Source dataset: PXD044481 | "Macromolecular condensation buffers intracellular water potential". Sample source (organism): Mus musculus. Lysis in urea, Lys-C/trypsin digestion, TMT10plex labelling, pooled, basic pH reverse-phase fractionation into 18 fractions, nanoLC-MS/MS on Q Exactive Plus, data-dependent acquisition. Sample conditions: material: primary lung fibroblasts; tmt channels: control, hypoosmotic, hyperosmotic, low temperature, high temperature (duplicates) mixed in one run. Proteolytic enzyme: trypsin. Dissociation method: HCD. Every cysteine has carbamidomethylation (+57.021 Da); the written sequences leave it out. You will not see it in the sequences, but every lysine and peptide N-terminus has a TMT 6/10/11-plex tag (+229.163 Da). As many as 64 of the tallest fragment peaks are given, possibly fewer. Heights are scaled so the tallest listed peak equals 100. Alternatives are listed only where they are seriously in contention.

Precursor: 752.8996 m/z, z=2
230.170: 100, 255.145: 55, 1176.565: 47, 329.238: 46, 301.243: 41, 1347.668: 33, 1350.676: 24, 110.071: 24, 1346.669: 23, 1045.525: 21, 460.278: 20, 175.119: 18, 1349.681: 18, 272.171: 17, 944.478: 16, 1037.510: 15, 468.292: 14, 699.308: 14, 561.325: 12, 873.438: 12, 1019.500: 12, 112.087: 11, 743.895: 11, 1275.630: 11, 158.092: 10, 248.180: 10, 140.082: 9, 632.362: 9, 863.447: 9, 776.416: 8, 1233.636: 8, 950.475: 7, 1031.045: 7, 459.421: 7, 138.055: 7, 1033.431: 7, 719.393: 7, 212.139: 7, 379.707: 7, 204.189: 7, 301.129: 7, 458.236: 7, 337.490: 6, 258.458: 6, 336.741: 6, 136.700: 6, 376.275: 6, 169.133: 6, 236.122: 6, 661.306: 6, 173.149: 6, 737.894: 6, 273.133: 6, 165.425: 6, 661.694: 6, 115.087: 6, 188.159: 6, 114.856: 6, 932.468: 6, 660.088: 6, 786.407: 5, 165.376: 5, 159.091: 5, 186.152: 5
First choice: VMTASGSSSPVPR
Est. probability: 0.99
Not ruled out: none
PTMs: only the fixed ones | Elemental formula: C60[13C]4H110N17[15N]O21S | Calculated mass: 1503.7918 Da | Matched intensity: 61% | Backbone bonds with an ion: 11 of 12 | Protein match: Synaptopodin (Synpo, Q8CC35) | Residues: 110-122 | Organism: Mus musculus | Neutral mass: 1503.785 Da
Peaks accounted for: y1 175.119 | y2 272.171 | y4 468.292 | y8 786.407 | y9 873.438 | y10 944.478 | y11 1045.525 | y12 1176.565 | b1 329.238 | b2 460.278 | b3 561.325 | b4 632.362 | b5 719.393 | b6 776.416 | b7 863.447 | b8 950.475 | b9 1037.510 | b11 1233.636 | y1-NH3 158.092 | y2-NH3 255.145 | b8-H2O 932.468 | b9-H2O 1019.500 | a1 301.243 | prec-H2O(2+) 743.895 | imm R-NH3 112.087 | whole tag 230.170